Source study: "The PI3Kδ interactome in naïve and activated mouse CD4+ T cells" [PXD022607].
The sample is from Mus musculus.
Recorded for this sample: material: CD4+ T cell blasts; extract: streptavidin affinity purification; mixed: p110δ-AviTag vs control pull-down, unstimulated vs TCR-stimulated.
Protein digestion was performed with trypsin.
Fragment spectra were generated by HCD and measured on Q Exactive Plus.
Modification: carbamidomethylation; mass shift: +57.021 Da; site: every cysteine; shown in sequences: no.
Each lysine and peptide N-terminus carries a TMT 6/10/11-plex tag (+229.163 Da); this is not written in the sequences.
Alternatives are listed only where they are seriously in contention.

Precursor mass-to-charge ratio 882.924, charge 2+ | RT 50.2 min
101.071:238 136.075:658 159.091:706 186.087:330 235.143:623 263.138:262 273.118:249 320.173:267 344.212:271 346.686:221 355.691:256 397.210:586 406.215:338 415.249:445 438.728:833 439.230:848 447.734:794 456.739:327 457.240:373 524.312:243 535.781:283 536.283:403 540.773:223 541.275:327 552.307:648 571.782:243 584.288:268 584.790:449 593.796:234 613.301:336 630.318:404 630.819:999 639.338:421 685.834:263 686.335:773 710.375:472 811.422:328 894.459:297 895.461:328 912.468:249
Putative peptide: NAHSATTWSGQYVGG
Match confidence: high, 99%
Competing matches: none
Molecular formula: C74[13C]4H114N21[15N]O25 | Calculated monoisotopic mass: 1763.8430 Da | Matched intensity: 54% | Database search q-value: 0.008 | Cleavage: one end was not made by the enzyme | Order taken from the database: W8-Q11, Y12-G15
Fragment assignments:
101.071 238 Q immonium
136.075 658 Y immonium
159.091 706 W immonium
186.087 330 internal GQ
235.143 623 internal YV-CO
263.138 262 internal YV
273.118 249 internal SGQ
320.173 267 unknown
344.212 271 b1
346.686 221 unknown
355.691 256 unknown
397.210 586 unknown
406.215 338 unknown
415.249 445 b2
438.728 833 unknown
439.230 848 unknown
447.734 794 b7-H2O(2+)
456.739 327 b7(2+)
457.240 373 b7(2+) isotope
524.312 243 a3
535.781 283 unknown
536.283 403 unknown
540.773 223 b8-H2O(2+)
541.275 327 unknown
552.307 648 b3
571.782 243 unknown
584.288 268 b9-H2O(2+)
584.790 449 unknown
593.796 234 unknown
613.301 336 unknown
630.318 404 unknown
630.819 999 unknown
639.338 421 b4
685.834 263 b11(2+)
686.335 773 unknown
710.375 472 b5
811.422 328 b6
894.459 297 b7-H2O
895.461 328 b7-H2O isotope
912.468 249 b7